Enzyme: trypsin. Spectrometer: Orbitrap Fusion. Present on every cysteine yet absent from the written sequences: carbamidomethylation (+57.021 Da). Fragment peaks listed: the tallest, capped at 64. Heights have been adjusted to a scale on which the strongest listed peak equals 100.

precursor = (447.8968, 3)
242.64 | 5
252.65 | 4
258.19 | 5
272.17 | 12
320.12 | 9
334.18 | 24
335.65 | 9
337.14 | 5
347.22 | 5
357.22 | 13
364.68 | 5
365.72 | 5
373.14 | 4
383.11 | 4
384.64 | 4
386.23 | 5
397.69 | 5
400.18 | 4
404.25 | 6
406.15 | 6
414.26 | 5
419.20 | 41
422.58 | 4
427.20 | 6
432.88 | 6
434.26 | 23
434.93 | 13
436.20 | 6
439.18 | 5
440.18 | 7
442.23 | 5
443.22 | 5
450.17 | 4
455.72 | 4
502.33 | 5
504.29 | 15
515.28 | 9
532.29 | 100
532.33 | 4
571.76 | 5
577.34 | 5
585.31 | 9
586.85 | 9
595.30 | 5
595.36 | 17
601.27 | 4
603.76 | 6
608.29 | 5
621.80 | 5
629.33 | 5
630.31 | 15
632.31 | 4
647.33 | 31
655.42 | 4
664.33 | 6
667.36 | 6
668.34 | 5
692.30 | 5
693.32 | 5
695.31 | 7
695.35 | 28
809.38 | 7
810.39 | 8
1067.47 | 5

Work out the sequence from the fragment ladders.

Charge 3+ and m/z 447.8968 put the neutral mass of the precursor at 1340.669 Da.

Reading from the C-terminal end, the y series starts at water plus a proton (19.018):
y ion 404.25: +385.23 = a gap, not read here
y ion 647.33: +243.08 = possibly D + Q, or E + N
y ion 810.39: +163.06 = Y
Last y ion to whole peptide (MH+): 531.29 = a gap, not read here

We read the b series from the N-terminus, starting from a proton (1.007):
b ion 419.20: +418.19 = a gap, not read here
b ion 532.29: +113.09 = L/I
b ion 695.35: +163.06 = Y
b ion 809.38: +114.03 = N
b ion 1067.47: +258.09 = tentatively E + E
Subtracting water and the last b ion from MH+: 256.20 = tentatively K + K

Across the two ladders, b 809.38 to the complement of y 404.25: 129.05 = E
Across the two ladders, b 1067.47 to the complement of y 404.25: 129.04 = E

These singly charged ions give only part of the sequence: (418.19 Da)LYNEE(256.20 Da). I and L are not distinguished.

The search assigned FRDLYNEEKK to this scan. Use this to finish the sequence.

FRD accounts for the 418.19 gap (calc. 418.196).
KK accounts for the 256.20 gap (calc. 256.190).
Its calculated mass is 1340.672 Da, and the precursor gives 1340.669.

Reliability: firm
Interpreted peaks: 373.14 -> internal-NEE, 386.23 -> y3-H2O, 404.25 -> y3, 419.20 -> b3, 442.23 -> parent-NH3+++, 504.29 -> a4, 515.28 -> y4-H2O, 532.29 -> b4, 629.33 -> y5-H2O, 630.31 -> y5-NH3, 647.33 -> y5, 695.35 -> b5, 809.38 -> b6, 810.39 -> y6, 1067.47 -> b8